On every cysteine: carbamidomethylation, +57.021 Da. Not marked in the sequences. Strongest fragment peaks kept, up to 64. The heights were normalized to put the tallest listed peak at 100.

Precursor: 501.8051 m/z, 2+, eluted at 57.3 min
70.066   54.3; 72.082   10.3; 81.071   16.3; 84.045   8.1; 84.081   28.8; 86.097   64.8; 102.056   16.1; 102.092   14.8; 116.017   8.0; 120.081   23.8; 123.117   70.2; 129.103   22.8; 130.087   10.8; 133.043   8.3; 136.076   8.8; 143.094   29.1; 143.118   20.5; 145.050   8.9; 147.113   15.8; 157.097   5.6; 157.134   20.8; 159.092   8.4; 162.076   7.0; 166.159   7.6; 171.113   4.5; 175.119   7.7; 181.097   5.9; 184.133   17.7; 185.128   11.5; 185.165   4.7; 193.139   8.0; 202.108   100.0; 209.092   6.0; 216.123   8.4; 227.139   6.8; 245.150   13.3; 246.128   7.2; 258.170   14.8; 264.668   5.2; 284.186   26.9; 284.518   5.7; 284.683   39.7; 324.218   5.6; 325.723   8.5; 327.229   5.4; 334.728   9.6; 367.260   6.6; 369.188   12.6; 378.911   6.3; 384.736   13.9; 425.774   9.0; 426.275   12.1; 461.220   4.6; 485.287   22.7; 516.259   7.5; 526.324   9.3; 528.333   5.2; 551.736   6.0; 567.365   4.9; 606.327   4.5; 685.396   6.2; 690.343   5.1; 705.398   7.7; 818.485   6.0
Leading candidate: ALIVQSMIK
P(correct): 0.98
Monoisotopic mass: 1001.5943 Da | Intensity explained: 22% | Protein match: Uncharacterized protein (Esi_0062_0090, D8LR53) | Residues: 114-122 | Species: Ectocarpus siliculosus | Order not shown by the fragments: A1-L2, Q5-I8
Identified fragments: 72.082 [immonium V], 84.045 [immonium Q-NH3], 84.081 [immonium K-NH3], 86.097 [immonium L/I], 129.103 [y1-H2O], 130.087 [y1-NH3], 147.113 [y1], 157.134 [a2], 185.128 [b2], 606.327 [y5], 705.398 [y6], 818.485 [y7]

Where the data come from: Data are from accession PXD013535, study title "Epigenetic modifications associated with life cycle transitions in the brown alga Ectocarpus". Derived from Ectocarpus siliculosus. Sample details: strain: Ec32; material: histones from isolated nuclei; extract: acid-extracted histones, SDS-PAGE gel band, protease digest. The enzyme used for digestion was trypsin. Precursors were fragmented using HCD; instrument: Q Exactive HF-X.